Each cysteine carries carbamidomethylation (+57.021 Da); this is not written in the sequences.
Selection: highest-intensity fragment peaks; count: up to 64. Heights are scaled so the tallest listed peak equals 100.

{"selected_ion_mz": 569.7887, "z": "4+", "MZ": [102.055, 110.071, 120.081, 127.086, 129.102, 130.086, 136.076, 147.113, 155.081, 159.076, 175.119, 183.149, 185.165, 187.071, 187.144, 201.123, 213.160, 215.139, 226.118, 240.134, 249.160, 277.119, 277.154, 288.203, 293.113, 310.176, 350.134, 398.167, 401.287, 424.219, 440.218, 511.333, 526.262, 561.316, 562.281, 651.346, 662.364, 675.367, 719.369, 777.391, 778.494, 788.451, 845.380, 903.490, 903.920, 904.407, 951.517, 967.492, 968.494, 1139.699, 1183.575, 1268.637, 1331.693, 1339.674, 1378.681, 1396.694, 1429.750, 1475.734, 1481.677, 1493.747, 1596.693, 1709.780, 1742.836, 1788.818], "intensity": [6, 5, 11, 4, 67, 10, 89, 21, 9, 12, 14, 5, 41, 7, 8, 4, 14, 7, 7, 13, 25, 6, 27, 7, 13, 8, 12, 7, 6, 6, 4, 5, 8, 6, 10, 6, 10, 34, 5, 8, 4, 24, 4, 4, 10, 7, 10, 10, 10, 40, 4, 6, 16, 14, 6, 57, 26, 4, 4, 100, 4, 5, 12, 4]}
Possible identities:
1. VLEKPLDGKEM[+15.9949]NEDTCILR, very likely, 90%
Modifications: oxidation on M11 | Formula: C95H162N26O34S2 | Theoretical neutral mass: 2275.1188 Da | Intensity explained: 16% | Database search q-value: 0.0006 | From protein: Uncharacterized protein LOC107762413 (LOC107762413, A0A1S3X919)
Assignments: 175.12 y1+ +R | 288.20 y2+ +L | 401.29 y3+ +I | 561.32 y4+ +C | 662.36 y5+ +T | 777.39 y6+ +D | 1481.68 y12+ | 1596.69 y13+ +D | 1709.78 y14+ +L | 903.92 y15++ +P | 213.16 b2+ +VL | 1742.84 y15-CH4SO+ | 1788.82 y15-H2O+ | 185.17 a2+ | 102.06 immonium E

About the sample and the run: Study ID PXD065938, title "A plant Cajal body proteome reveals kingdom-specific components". Taxonomy: Nicotiana benthamiana. Recorded for this sample: material: leaf nuclear fractions and isolated Cajal bodies; extract: fluorescence-activated sorted nuclei and particles, crosslink reversed; method: label-free, Orbitrap Exploris 480, top20 HCD; pooled peak list. The peptides come from proteins digested with trypsin. Multiply charged fragments may be listed at their singly charged m/z, since the data were charge-deconvoluted.